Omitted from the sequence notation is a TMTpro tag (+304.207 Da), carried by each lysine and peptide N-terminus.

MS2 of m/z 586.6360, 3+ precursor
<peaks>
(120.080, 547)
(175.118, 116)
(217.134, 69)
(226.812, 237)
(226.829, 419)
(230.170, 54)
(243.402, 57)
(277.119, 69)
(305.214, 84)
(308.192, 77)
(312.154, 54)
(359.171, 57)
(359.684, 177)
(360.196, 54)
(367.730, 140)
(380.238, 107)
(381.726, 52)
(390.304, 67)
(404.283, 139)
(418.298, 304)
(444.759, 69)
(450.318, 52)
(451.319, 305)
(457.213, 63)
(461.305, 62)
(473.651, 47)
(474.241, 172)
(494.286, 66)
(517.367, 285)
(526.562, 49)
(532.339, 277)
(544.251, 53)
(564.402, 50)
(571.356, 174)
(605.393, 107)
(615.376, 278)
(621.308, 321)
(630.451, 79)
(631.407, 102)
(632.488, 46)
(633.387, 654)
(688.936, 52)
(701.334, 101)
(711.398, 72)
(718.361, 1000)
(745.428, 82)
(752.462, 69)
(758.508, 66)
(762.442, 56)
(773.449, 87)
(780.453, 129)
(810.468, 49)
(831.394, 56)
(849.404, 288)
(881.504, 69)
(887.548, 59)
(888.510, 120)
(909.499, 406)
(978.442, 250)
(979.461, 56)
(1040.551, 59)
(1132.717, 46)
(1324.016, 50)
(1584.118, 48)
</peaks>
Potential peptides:
1) INTFEMPFNGQR, probability 0.99
Modifications: only the fixed ones
Calculated mass: 1756.8891 Da
Intensity explained: 61%
Bonds covered: 10 of 11
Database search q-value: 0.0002
Protein match: Heptosyltransferase (Bd2366, Q6MKM2)
Protein positions: 135-146
Taxon: Bdellovibrio bacteriovorus
Residues whose order the peaks leave open: G10-Q11
Assignments:
<peaks>
(120.080, 547) immonium F
(175.118, 116) y1
(217.134, 69) ?
(226.812, 237) ?
(226.829, 419) ?
(230.170, 54) ?
(243.402, 57) ?
(277.119, 69) FE internal
(305.214, 84) whole tag
(308.192, 77) ?
(312.154, 54) ?
(359.171, 57) PFN internal
(359.684, 177) y6++
(360.196, 54) y3
(367.730, 140) ?
(380.238, 107) ?
(381.726, 52) ?
(390.304, 67) a1
(404.283, 139) ?
(418.298, 304) b1
(444.759, 69) ?
(450.318, 52) ?
(451.319, 305) ?
(457.213, 63) y4-NH3
(461.305, 62) ?
(473.651, 47) ?
(474.241, 172) y4
(494.286, 66) ?
(517.367, 285) ?
(526.562, 49) ?
(532.339, 277) b2
(544.251, 53) PFNGQ internal
(564.402, 50) ?
(571.356, 174) ?
(605.393, 107) a3
(615.376, 278) b3-H2O
(621.308, 321) y5
(630.451, 79) ?
(631.407, 102) ?
(632.488, 46) ?
(633.387, 654) b3
(688.936, 52) ?
(701.334, 101) y6-NH3
(711.398, 72) ?
(718.361, 1000) y6
(745.428, 82) ?
(752.462, 69) a4
(758.508, 66) ?
(762.442, 56) b4-H2O
(773.449, 87) ?
(780.453, 129) b4
(810.468, 49) ?
(831.394, 56) ?
(849.404, 288) y7
(881.504, 69) a5
(887.548, 59) ?
(888.510, 120) ?
(909.499, 406) b5
(978.442, 250) y8
(979.461, 56) ?
(1040.551, 59) ?
(1132.717, 46) ?
(1324.016, 50) ?
(1584.118, 48) ?
</peaks>

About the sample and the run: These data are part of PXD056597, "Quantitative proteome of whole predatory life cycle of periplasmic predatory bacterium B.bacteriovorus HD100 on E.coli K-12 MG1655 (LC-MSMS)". Sample from Bdellovibrio bacteriovorus HD100. Sample details: strain: HD100 and K-12 MG1655; material: cell pellet; genotype: wild type; medium: Ca/HEPES buffer. Protease: trypsin. Source instrument: Orbitrap Fusion Lumos.